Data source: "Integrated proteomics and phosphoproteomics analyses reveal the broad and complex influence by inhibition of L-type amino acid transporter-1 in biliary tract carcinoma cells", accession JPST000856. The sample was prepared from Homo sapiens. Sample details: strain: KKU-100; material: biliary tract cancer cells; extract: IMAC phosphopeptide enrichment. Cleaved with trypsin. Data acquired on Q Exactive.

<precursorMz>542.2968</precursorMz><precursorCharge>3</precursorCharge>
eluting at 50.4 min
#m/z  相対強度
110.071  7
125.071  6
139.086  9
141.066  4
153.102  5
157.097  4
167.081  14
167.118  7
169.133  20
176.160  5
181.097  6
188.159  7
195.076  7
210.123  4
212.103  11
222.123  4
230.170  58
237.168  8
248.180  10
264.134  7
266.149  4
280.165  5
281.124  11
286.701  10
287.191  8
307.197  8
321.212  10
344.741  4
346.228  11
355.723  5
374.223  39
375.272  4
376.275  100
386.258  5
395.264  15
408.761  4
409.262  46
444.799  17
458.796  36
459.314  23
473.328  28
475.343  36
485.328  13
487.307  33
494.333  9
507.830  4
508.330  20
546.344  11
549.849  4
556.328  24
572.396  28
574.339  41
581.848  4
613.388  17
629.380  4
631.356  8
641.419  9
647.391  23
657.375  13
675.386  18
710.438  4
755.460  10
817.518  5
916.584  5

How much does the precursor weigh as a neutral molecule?
Mass (neutral) 1623.869 Da, computed as (m/z − 1.00728) × 3.

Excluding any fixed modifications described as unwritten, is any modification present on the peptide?
Yes, record a TMT 6/10/11-plex tag on the N-terminus, phosphorylation on S8 and a TMT 6/10/11-plex tag on K11.

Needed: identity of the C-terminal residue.
Lysine [K].

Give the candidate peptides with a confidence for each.
(tmt)-GSISTPNS(ph)PVK(tmt) [99%]

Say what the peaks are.
376.275 = y1 +K(tmt), 475.343 = y2 +V, 572.396 = y3 +P, 286.701 = y3++, 287.191 = b1 +(tmt)-G, 374.223 = b2 +S, 487.307 = b3 +I, 574.339 = b4 +S, 675.386 = b5 +T, 641.419 = y4-H3PO4, 321.212 = y4-H3PO4++, 755.460 = y5-H3PO4, 556.328 = b4-H2O, 657.375 = b5-H2O, 346.228 = a2, 459.314 = a3, 546.344 = a4, 647.391 = a5, 212.103 = int(PN), 230.170 = cleaved tag